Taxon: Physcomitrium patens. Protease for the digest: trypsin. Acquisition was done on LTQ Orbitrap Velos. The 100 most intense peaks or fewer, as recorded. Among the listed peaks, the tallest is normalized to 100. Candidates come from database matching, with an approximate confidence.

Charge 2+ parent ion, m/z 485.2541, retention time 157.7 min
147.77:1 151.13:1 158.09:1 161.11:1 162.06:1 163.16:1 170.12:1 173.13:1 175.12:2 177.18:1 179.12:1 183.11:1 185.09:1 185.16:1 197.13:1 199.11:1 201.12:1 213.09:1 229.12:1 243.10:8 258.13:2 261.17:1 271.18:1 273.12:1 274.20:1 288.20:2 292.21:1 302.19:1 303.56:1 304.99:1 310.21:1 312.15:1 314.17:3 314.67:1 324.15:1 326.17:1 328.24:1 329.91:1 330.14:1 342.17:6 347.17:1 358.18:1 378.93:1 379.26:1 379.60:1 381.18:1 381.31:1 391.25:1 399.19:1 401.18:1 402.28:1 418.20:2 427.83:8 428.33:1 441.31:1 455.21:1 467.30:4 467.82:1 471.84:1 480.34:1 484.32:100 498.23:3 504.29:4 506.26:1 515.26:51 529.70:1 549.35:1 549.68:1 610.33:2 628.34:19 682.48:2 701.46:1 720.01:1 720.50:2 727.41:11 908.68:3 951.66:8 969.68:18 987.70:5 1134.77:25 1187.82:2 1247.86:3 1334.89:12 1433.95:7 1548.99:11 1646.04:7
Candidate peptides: {"[Acetyl]-AEVLPAGDR": "high, 99%"}
Chemical formula: C41H68N12O15 | Precursor error: +1.0 ppm | Backbone bonds with an ion: 6 of 8 | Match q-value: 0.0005 | Protein: DUF7733 domain-containing protein (LOC112287014, A9SX08) | Location: 2-10 | Protein's organism: Physcomitrium patens | Precursor neutral mass: 968.494 Da | Stretches of unproven order: A1-E2, G7-D8
Peaks accounted for: y5 = 515.26; y6 = 628.34; y7 = 727.41; b2 = 243.10; b3 = 342.17; y5-17 = 498.23; a3 = 314.17; y1 = 175.12; y4 = 418.20; y5^2+ = 258.13; y6-18 = 610.33; VLP internal = 310.21; y3-17 = 330.14; EV-28 internal = 201.12; y3 = 347.17; y4-17 = 401.18; EV internal = 229.12; b3-18 = 324.15; y2-17 = 273.12; y1-17 = 158.09